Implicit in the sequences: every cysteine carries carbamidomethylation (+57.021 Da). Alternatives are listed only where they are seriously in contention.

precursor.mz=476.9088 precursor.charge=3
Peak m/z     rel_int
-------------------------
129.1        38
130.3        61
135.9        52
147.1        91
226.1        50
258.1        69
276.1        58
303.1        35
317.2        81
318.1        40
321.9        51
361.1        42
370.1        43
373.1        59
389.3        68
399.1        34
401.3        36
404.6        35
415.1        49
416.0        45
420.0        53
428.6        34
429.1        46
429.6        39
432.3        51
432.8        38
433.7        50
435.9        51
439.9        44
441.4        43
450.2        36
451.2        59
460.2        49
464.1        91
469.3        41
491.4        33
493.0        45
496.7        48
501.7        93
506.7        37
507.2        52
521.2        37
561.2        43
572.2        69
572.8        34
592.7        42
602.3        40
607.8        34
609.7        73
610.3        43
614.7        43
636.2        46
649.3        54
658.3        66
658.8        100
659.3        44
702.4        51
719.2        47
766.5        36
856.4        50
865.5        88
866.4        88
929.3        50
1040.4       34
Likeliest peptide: LPSEHYNQALEK
Reliability: confident, 99%
Mods: none; Elemental formula: C63H97N17O21; Calculated monoisotopic mass: 1427.7045 Da; Intensity explained: 22%; Bonds covered: 9 of 11; Organism: Trichodesmium erythraeum; Measured neutral mass: 1427.705 Da; Order not fixed by the main ion series: S3-E4, N7-Q8
Peak identities:
147.1 y1
276.1 y2
389.3 y3
460.2 y4
702.4 y6
865.5 y7
433.7 y7²⁺
501.7 y8²⁺
609.7 y10²⁺
658.3 y11²⁺
1040.4 b9

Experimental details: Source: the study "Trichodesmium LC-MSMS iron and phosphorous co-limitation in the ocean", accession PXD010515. Species of origin: Trichodesmium erythraeum IMS101. Sample details: strain: IMS101. The digesting enzyme was trypsin. The mass spectrometer was Orbitrap Fusion. Expect fragment mass errors of up to 0.5 m/z.